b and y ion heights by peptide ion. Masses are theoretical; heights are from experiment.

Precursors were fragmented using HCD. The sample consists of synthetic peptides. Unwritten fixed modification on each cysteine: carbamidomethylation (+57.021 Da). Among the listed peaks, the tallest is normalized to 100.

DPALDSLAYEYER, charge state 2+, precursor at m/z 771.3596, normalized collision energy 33
175.119 100 y1
213.087 50 b2
284.124 67 b3
304.162 22 y2
830.368 44 y6
1030.484 29 y8
1145.511 59 y9

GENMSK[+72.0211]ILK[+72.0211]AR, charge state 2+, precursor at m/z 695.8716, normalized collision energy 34
175.119 26 y1
187.071 19 b2
246.156 21 y2
301.114 28 b3
432.155 2 b4
446.272 36 y3
480.298 2 y7(2+)
519.187 3 b5
559.356 50 y4
672.440 59 y5
719.303 2 b6
832.387 2 b7
872.556 48 y6
959.588 100 y7
1090.629 25 y8
1204.672 10 y9

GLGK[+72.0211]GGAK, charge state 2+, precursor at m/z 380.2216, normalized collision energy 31
147.113 4 y1
171.113 21 b2
218.150 2 y2
228.134 2 b3
266.658 1 y5(2+)
271.650 1 b6(2+)
275.171 4 y3
295.169 4 y6(2+)
332.193 19 y4
351.711 8 y7(2+)
428.250 1 b4
485.272 1 b5
532.309 6 y5
542.293 1 b6
589.330 100 y6
613.330 1 b7
702.414 1 y7

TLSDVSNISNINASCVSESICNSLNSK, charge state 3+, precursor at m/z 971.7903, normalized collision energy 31
147.113 42 y1
215.139 55 b2
234.145 66 y2
348.188 86 y3
417.198 52 b4
461.272 23 y4
468.234 8 y8(2+)
516.266 45 b5
548.304 44 y5
603.298 33 b6
662.347 43 y6
669.322 17 y12(2+)
822.377 100 y7
830.425 91 b8
885.393 8 y16(2+)
917.457 19 b9
1022.494 70 y9
1144.584 14 b11
1151.536 5 y10
1199.552 65 y22(2+)
1238.568 27 y11
1329.664 9 b13
1337.637 3 y12
1406.658 15 y26(2+)
1584.699 6 y14
1655.736 5 y15

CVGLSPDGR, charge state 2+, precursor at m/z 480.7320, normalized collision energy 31
175.119 10 y1
222.614 1 y4(2+)
260.106 23 b2
317.128 28 b3
347.167 4 y3
430.212 6 b4
444.220 17 y4
517.244 2 b5
531.252 39 y5
644.336 9 y6
701.358 100 y7
800.426 6 y8

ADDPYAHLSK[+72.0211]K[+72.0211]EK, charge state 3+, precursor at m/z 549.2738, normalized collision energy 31
147.113 12 y1
187.071 66 b2
276.155 9 y2
302.098 20 b3
338.697 1 y4(2+)
382.213 1 y5(2+)
399.151 1 b4
438.755 1 y6(2+)
476.271 8 y3
485.717 1 b9(2+)
507.285 25 y7(2+)
542.803 19 y8(2+)
562.214 3 b5
624.335 16 y9(2+)
672.862 100 y10(2+)
676.388 7 y4
730.375 30 y11(2+)
750.354 1 b12(2+)
763.420 26 y5
770.310 1 b7
787.888 17 y12(2+)
876.504 22 y6
883.394 1 b8
1013.563 23 y7
1084.600 16 y8
1247.663 3 y9

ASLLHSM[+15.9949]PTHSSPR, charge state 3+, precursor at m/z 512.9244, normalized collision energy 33
159.076 22 b2
175.119 30 y1
272.160 23 b3
292.151 35 y5(2+)
359.204 29 y3
391.201 41 y7(2+)
446.236 90 y4
508.235 29 y9(2+)
522.303 13 b5
576.764 69 y10(2+)
583.295 72 y5
633.301 27 b12(2+)
633.306 27 y11(2+)
681.827 8 b13(2+)
684.342 23 y6
689.848 10 y12(2+)
756.371 12 b7
781.395 100 y7
928.431 14 y8
1015.463 32 y9